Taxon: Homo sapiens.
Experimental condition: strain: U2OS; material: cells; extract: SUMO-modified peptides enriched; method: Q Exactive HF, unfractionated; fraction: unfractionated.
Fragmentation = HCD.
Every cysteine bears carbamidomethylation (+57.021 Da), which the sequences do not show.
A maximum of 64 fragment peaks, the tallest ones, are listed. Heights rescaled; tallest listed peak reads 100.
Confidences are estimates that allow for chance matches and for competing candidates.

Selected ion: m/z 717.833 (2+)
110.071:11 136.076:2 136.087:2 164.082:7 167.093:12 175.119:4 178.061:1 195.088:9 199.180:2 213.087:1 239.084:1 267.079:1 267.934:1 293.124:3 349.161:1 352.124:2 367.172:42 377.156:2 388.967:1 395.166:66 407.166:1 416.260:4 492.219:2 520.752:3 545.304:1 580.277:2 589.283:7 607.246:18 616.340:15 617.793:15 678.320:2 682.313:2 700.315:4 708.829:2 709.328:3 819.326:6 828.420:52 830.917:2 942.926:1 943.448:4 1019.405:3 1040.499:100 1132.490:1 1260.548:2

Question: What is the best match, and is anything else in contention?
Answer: AEGHPDPDAELQR
Conf.: near certain, 99%
Other possibilities: nothing close

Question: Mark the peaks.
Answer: 1040.499 is y9 | 395.166 is b4 | 828.420 is y7 | 367.172 is a4 | 607.246 is b6 | 617.793 is y11++ | 616.340 is y5 | 167.093 is internal-GH-CO | 110.071 is imm H | 195.088 is internal-GH | 589.283 is y10++ | 819.326 is b8 | 416.260 is y3 | 943.448 is y8 | 175.119 is y1 | 520.752 is y9++ | 709.328 is prec-H2O++ M+1 | 1019.405 is b10 | 580.277 is y10-H2O++ | 708.829 is prec-H2O++ | 682.313 is y12++ | 492.219 is b5 | 1260.548 is b12 | 377.156 is b4-H2O | 213.087 is internal-PD | 407.166 is internal-GHPD | 545.304 is y4 | 1132.490 is b11

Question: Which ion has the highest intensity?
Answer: The peak at m/z 1040.499 is the ion y9, which here means the last 9 residues (PDPDAELQR), charge 1+.